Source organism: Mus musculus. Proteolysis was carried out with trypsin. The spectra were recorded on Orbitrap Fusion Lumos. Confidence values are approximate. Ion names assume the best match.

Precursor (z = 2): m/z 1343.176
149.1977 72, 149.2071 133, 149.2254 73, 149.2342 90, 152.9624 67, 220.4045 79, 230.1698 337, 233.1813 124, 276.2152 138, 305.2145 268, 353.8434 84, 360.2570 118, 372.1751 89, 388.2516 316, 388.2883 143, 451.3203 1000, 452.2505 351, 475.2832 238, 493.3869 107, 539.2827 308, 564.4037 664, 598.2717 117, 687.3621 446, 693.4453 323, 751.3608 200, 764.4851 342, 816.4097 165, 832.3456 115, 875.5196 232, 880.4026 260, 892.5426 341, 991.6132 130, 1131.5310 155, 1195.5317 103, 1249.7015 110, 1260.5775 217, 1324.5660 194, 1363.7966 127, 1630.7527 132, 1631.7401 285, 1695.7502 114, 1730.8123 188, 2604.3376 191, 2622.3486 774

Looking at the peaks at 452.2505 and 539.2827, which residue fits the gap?
Difference 87.0322, in line with serine (S) (residue mass 87.0320).

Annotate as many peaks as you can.
305.2145 -> cleaved tag; 372.1751 -> internal EEL; 451.3203 -> y1; 452.2505 -> b1; 475.2832 -> b2-CH4SO; 539.2827 -> b2; 564.4037 -> y2; 687.3621 -> b4-CH4SO; 693.4453 -> y3; 751.3608 -> b4; 764.4851 -> y4; 816.4097 -> b5-CH4SO; 875.5196 -> y5-NH3; 880.4026 -> b5; 892.5426 -> y5; 991.6132 -> y6; 1249.7015 -> y8

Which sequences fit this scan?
{"[TMTpro]-M[Oxidation]SPDEGQEELEEVQAELK[TMTpro]": 0.99}

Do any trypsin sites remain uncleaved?
No missed cleavages.

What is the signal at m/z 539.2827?
m/z 539.2827 is due to b2, that is, the first 2 residues (MS), charge 1+.